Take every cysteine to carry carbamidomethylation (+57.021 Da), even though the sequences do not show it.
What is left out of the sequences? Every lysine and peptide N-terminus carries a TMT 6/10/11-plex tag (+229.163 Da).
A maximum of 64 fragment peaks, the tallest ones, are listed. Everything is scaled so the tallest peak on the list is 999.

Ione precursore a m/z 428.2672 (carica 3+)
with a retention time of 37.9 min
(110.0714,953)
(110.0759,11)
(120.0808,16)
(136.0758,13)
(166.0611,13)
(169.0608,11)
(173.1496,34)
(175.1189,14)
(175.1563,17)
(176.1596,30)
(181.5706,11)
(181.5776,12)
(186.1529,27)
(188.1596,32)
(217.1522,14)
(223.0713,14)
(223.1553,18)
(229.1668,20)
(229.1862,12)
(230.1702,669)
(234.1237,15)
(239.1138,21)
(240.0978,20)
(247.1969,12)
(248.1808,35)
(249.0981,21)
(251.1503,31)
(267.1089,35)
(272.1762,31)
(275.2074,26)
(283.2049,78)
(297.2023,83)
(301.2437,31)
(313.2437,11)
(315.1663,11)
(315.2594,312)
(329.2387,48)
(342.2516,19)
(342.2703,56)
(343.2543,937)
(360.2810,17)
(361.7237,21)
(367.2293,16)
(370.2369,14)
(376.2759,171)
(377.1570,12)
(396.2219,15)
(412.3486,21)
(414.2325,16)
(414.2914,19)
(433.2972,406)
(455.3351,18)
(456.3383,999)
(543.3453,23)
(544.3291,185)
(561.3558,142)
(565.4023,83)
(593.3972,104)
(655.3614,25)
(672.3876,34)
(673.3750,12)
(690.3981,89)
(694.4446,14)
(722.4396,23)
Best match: LLHEQGK 99%
Mods: only the fixed ones
Theoretical neutral mass: 1281.7811 Da
Intensity explained: 87%
Cleavages seen: 6 of 6
Precursor neutral mass: 1281.780 Da
Fragment assignments:
110.0714,immonium H
217.1522,y2++
223.1553,internal LH-CO
230.1702,intact tag
239.1138,internal HE-CO
249.0981,internal HE-H2O
251.1503,internal LH
267.1089,internal HE
297.2023,b3++
315.2594,a1
343.2543,b1
361.7237,b4++
376.2759,y1
414.2325,y5++
433.2972,y2
456.3383,b2
543.3453,y3-H2O
544.3291,y3-NH3
561.3558,y3
565.4023,a3
593.3972,b3
672.3876,y4-H2O
673.3750,y4-NH3
690.3981,y4
694.4446,a4
722.4396,b4

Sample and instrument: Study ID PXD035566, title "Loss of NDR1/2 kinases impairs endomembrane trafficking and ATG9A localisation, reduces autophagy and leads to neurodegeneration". The sample was sourced from Mus musculus. Recorded for this sample: strain: C57BL/6J background; material: hippocampus; time: postnatal day 20; extract: total proteome (phospho-enrichment flow-through), high-pH reversed-phase fraction; tmt mix: 5 control and 5 Ndr1/2 double knockout hippocampi; fraction: high-pH fraction 4. Peptides were produced with trypsin as the protease. Instrument = Orbitrap Eclipse; fragmentation = HCD.